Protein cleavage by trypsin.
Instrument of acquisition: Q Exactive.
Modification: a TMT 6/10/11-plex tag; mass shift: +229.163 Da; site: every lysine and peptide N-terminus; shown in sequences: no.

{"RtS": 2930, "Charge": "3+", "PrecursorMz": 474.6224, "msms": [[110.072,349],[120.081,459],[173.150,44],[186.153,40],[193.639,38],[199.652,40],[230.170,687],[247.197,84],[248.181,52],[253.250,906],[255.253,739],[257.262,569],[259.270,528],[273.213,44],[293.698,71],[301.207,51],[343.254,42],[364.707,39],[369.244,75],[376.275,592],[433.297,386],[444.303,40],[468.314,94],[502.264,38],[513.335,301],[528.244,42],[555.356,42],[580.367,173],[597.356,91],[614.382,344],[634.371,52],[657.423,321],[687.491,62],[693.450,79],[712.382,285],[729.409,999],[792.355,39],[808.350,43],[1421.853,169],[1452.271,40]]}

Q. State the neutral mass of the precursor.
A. 1420.845 Da, obtained as 3 × (m/z − 1.00728).

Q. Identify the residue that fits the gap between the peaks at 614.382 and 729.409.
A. They sit 115.027 apart, and that matches aspartate (D) (residue mass 115.027).

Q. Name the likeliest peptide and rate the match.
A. RVEDLFGK (high)

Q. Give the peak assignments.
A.
ion	m/z
imm. F	120.081
b1^2+	193.639
intact tag	230.170
y1	376.275
y2	433.297
b2-NH3	468.314
y3	580.367
b3-NH3	597.356
b3	614.382
y4	693.450
b4-NH3	712.382
b4	729.409
precursor	1421.853

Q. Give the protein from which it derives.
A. transaldolase (KIW84_042157, A0A9D5AMD5, Pisum sativum), residues 383 to 390.

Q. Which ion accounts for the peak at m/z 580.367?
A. Ion: y3. m/z: 580.367. Corresponds to the last 3 residues (FGK), charge 1+.

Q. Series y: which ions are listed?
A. y1, y2, y3 and y4.

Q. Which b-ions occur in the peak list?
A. b1, b3 and b4.